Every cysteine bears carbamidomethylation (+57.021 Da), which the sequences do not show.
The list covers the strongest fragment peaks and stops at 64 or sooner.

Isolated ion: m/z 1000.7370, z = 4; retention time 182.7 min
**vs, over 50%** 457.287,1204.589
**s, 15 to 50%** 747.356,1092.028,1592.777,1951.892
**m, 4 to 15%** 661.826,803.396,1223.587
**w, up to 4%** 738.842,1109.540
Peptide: RLGNEGYTFANVNGVPQPNDQDHTVDIMFVVDPGKR
Match confidence: 0.60
Also possible: n/a
Precursor neutral mass: 3998.919 Da
Identified fragments:
m/z 457.29: y4
m/z 661.83: b12²⁺
m/z 738.84: b14-NH3²⁺
m/z 747.36: b14²⁺
m/z 803.40: y21³⁺
m/z 1092.03: y19²⁺
m/z 1109.54: b10
m/z 1204.59: y21²⁺
m/z 1223.59: b11
m/z 1592.78: b15

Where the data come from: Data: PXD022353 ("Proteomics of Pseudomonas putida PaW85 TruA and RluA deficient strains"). The sample under study is from Pseudomonas putida KT2440. Sample conditions: strain: PaW85 (KT2440 isogenic); material: whole cells; genotype: truA deletion; medium: M9 glucose + casamino acids; time: mid-log phase. The proteins underwent trypsin digestion. Instrument for these spectra: LTQ Orbitrap XL.